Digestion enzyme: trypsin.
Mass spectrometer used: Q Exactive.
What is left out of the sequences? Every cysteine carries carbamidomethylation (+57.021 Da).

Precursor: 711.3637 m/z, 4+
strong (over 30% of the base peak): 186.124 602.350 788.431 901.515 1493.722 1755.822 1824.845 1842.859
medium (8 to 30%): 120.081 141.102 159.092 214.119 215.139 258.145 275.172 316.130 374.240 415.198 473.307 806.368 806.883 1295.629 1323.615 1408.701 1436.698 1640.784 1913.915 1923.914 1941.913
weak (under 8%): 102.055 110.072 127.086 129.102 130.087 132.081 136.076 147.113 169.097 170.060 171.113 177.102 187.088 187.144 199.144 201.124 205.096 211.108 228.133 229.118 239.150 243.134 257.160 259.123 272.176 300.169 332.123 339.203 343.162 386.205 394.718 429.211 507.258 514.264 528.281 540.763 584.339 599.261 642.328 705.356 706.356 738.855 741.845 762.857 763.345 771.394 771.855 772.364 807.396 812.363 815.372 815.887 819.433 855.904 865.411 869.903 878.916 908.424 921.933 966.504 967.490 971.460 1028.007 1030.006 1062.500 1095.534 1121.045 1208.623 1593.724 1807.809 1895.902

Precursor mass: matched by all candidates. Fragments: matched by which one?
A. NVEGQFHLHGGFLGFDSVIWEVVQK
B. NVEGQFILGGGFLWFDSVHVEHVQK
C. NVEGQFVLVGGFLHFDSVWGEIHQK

Answer: A
The b and y ion matches total 23 for A, 6 for B and 5 for C.

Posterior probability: 99%
Fragment annotation: 1824.845 b(17)-H2O | 788.431 y(6) | 1842.859 b(17) | 901.515 y(7) | 1755.822 b(16) | 1493.722 b(14) | 186.124 a(2) | 602.350 y(5) | 1436.698 b(13) | 120.081 Imm-F | 1923.914 b(18)-H2O | 1323.615 b(12) | 159.092 Imm-W | 473.307 y(4) | 1640.784 b(15) | 214.119 b(2) | 374.240 y(3) | 1295.629 a(12) | 1941.913 b(18) | 316.130 internal WE | 258.145 y(2)-NH3 | 415.198 internal WEV | 275.172 y(2) | 1408.701 a(13) | 1913.915 a(18) | 257.160 y(2)-H2O | 147.113 y(1) | 386.205 y(6)-NH3++ | 129.102 y(1)-H2O | 300.169 internal IW | 228.133 internal VQ | 130.087 y(1)-NH3 | 429.211 internal IWE | 771.394 y(6)-NH3 | 1062.500 b(9) | 201.124 internal VE-CO | 1028.007 b(19)++ | 869.903 b(16)-NH3++ | 394.718 y(6)++ | 102.055 Imm-E | 177.102 internal GF-CO | 921.933 b(17)++ | 272.176 internal IW-CO | 110.072 Imm-H | 343.162 b(3) | 971.460 b(18)++ | 812.363 b(7) | 584.339 y(5)-H2O | 528.281 internal VIWE | 908.424 b(8)-NH3 | 211.108 internal VE-H2O | 199.144 internal VV | 171.113 internal LG | 229.118 internal VE | 1121.045 b(20)++ | 205.096 internal GF | 738.855 b(14)-NH3++ | 514.264 internal WEVV
Probably mixed in: TLIEFIAQSICK, charge 2, m/z 711.89; its peaks: 215.139 b(2) | 507.258 y(4) | 706.356 y(6) | 819.433 y(7) | 966.504 y(8)